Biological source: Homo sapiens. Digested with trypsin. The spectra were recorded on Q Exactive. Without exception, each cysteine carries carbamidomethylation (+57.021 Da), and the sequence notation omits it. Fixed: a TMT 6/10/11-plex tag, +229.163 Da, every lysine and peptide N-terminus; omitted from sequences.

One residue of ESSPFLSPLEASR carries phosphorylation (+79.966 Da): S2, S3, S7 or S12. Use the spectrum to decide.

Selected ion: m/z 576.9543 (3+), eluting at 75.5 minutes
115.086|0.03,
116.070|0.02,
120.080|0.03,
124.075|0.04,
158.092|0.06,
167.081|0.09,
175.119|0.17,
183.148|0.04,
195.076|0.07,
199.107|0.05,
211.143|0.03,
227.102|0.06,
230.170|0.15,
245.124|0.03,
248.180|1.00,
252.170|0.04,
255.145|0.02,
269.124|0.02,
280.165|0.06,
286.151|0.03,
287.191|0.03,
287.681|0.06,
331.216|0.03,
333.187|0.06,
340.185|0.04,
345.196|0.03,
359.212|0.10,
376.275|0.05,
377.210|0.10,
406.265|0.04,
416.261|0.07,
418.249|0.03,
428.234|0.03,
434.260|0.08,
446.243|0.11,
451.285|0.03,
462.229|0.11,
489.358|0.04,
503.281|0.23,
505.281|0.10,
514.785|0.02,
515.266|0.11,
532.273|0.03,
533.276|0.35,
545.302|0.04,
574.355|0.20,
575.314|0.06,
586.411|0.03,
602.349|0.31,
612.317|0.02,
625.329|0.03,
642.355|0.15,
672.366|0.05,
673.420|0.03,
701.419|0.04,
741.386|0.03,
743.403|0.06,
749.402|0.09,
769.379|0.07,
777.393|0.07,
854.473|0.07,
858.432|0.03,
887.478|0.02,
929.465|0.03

ion(s): b3 at 533.276 and b5 at 777.393 | fits: S7 | does not fit: S3. Putting the modification on S7 matches b2 at 446.243, b3 at 533.276 and b5 at 777.393; putting it on S2 does not. Placement on S7 fits y3 at 333.187, y4 at 462.229 and y5 at 575.314; placement on S12 does not. Site assignment: S7 (ESSPFLS[Phospho]PLEASR).

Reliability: 0.99
Fragment ions: immonium F at 120.080 | y1-NH3 at 158.092 | y1 at 175.119 | tag ion at 230.170 | y2-NH3 at 245.124 | a1 at 331.216 | y3 at 333.187 | int(PLE) at 340.185 | b1 at 359.212 | a2 at 418.249 | b2-H2O at 428.234 | b2 at 446.243 | y4 at 462.229 | a3 at 505.281 | b3-H2O at 515.266 | b3 at 533.276 | y5 at 575.314 | b4-H2O at 612.317 | y6 at 672.366 | y7-H3PO4 at 741.386 | a5 at 749.402 | b5 at 777.393 | y8-H3PO4 at 854.473